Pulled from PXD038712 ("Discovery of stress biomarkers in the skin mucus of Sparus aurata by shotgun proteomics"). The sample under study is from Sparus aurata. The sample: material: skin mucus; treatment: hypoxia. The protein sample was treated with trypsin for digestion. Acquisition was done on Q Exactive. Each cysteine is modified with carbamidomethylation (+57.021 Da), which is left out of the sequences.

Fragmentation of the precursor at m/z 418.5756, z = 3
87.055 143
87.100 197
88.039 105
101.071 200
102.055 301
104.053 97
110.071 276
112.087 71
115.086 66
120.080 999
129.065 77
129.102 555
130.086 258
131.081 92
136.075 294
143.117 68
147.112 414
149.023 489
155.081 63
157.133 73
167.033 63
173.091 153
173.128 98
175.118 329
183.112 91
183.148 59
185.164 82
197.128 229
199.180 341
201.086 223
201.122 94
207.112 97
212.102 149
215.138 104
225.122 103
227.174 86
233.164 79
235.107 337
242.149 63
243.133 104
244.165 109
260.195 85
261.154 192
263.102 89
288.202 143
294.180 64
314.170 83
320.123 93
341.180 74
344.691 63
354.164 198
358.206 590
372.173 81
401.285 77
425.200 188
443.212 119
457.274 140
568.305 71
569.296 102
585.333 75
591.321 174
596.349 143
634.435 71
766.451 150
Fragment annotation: y1 = 147.11, y2 = 261.15, y2^2 = 131.08, y3 = 358.21, y4 = 457.27, y5 = 585.33, b2 = 243.13, b3 = 372.17, b4 = 443.21, y1-H2O = 129.10, y1-NH3 = 130.09, y3-NH3 = 341.18, y5-NH3 = 568.31, b2-H2O = 225.12, b3-H2O = 354.16, b4-H2O = 425.20, a1 = 102.06, a2 = 215.14, internal-LEA = 314.17, immonium N = 87.06, immonium Q = 101.07
Best candidate: ELEALIQVPNK, probability 0.99
Elemental formula: C56H96N14O18
Theoretical neutral mass: 1252.7027 Da
Mass error: +1.8 ppm
Bond coverage: 8 of 10
Organism: Sparus aurata
Neutral mass: 1252.705 Da
Order taken from the database: E1-L2